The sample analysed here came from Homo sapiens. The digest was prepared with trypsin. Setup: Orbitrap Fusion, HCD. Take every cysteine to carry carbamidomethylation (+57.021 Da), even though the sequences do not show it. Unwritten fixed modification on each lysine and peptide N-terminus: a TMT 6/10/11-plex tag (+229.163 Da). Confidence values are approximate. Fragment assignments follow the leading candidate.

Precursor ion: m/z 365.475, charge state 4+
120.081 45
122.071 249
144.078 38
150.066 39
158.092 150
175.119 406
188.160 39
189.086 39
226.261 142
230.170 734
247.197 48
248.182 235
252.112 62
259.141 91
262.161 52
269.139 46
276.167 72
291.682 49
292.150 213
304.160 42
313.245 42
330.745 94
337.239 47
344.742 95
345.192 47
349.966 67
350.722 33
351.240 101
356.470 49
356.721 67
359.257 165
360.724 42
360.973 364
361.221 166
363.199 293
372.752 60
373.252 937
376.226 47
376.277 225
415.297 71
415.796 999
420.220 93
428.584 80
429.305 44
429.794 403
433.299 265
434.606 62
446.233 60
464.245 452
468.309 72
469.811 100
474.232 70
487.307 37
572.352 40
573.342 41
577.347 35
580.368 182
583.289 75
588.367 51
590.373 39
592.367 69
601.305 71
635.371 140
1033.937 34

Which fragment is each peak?
mz,ion
175.119,y(1)
276.167,y(2)
363.199,y(3)
464.245,y(4)
601.305,y(5)
344.742,b(2)++
373.252,b(3)++
429.794,b(4)++
592.367,b(7)++
158.092,y(1)-NH3
259.141,y(2)-NH3
345.192,y(3)-H2O
446.233,y(4)-H2O
583.289,y(5)-H2O
292.150,y(5)-H2O++
360.973,prec-H2O++++
361.221,prec-NH3++++
189.086,int(TS)
230.170,intact tag

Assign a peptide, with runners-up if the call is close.
KTGIHTSTR (0.99)

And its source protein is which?
U4/U6 small nuclear ribonucleoprotein Prp3 (PRPF3, O43395), residues 361 to 369.